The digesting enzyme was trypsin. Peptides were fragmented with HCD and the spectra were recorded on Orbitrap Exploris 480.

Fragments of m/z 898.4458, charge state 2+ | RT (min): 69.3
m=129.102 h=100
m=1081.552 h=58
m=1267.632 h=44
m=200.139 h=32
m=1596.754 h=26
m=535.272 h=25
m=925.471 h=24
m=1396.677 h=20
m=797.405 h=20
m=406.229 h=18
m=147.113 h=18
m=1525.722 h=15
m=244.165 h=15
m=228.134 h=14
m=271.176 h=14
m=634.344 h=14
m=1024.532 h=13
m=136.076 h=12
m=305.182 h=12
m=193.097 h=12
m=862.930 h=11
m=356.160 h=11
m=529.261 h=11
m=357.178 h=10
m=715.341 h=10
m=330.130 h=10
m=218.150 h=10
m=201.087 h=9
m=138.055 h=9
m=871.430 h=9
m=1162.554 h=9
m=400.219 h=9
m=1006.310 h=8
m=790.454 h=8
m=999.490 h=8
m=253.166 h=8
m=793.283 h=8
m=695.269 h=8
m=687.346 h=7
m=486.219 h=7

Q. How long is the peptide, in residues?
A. 16 amino acid residues.

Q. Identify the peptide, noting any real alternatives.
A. AKAEEWGVQYVETSAK
Confidence in the match: 0.99
Alternative assignments: none found

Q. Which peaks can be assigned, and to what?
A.
- y1-H2O, 129.102
- imm Y, 136.076
- y1, 147.113
- b2, 200.139
- int AE, 201.087
- y2, 218.150
- int VQ, 228.134
- b3-H2O, 253.166
- b3, 271.176
- y3, 305.182
- int AEE, 330.130
- b4, 400.219
- y4, 406.229
- b5, 529.261
- y5, 535.272
- y6, 634.344
- a6, 687.346
- b6, 715.341
- y7, 797.405
- y15 2+, 862.930
- b8, 871.430
- y8, 925.471
- b9, 999.490
- y9, 1024.532
- y10, 1081.552
- b10, 1162.554
- y11, 1267.632
- y12, 1396.677
- y13, 1525.722
- y14, 1596.754

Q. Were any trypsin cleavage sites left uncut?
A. The peptide has 1, after K2.

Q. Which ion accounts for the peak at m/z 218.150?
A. Ion: y2. m/z: 218.150. Corresponds to the last 2 residues (AK), charge 1+.

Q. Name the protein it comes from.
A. small monomeric GTPase (RALB, F6PWS3), residues 359 to 374.